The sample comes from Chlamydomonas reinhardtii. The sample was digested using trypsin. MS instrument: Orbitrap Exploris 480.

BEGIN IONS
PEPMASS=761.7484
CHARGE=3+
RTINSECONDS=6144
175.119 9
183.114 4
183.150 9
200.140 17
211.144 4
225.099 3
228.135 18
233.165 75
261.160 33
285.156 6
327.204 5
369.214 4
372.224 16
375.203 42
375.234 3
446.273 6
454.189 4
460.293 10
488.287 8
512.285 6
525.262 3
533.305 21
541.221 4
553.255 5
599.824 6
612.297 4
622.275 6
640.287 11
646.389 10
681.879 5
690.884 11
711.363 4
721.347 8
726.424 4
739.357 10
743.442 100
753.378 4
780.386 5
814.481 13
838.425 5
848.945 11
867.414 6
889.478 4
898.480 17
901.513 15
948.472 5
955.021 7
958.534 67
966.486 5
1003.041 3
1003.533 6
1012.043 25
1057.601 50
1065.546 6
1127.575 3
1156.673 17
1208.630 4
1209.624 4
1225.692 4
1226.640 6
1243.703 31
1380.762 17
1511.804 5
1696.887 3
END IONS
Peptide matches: {"FLNIVNAMHSVVGSAPLSAISR": "99%"}
Modifications: none
Calculated mass: 2282.2205 Da
Matched intensity: 86%
Backbone bonds with an ion: 18 of 21
Precursor neutral mass: 2282.223 Da
Fragment annotation:
| m/z | ion |
|---|---|
| 175.119 | y1 |
| 183.150 | int(PL-CO) |
| 200.140 | int(LN-CO) |
| 211.144 | int(PL) |
| 225.099 | int(HS) |
| 228.135 | int(LN) |
| 233.165 | a2 |
| 261.160 | b2 |
| 285.156 | int(VNA) |
| 327.204 | int(NIV) |
| 369.214 | int(SAPL) |
| 372.224 | y7++ |
| 375.203 | b3 |
| 375.234 | y3 |
| 446.273 | y4 |
| 454.189 | int(NAMH) |
| 460.293 | a4 |
| 488.287 | b4 |
| 533.305 | y5 |
| 646.389 | y6 |
| 681.879 | y14-H2O++ |
| 690.884 | y14++ |
| 743.442 | y7 |
| 814.481 | y8 |
| 848.945 | y17++ |
| 889.478 | y18-H2O++ |
| 898.480 | y18++ |
| 901.513 | y9 |
| 958.534 | y10 |
| 1003.041 | b20-NH3++ |
| 1003.533 | y20-NH3++ |
| 1012.043 | y20++ |
| 1057.601 | y11 |
| 1127.575 | b10 |
| 1156.673 | y12 |
| 1208.630 | b11-H2O |
| 1209.624 | b11-H2O 13C |
| 1225.692 | y13-H2O |
| 1226.640 | b11 |
| 1243.703 | y13 |
| 1380.762 | y14 |
| 1511.804 | y15 |
| 1696.887 | y17 |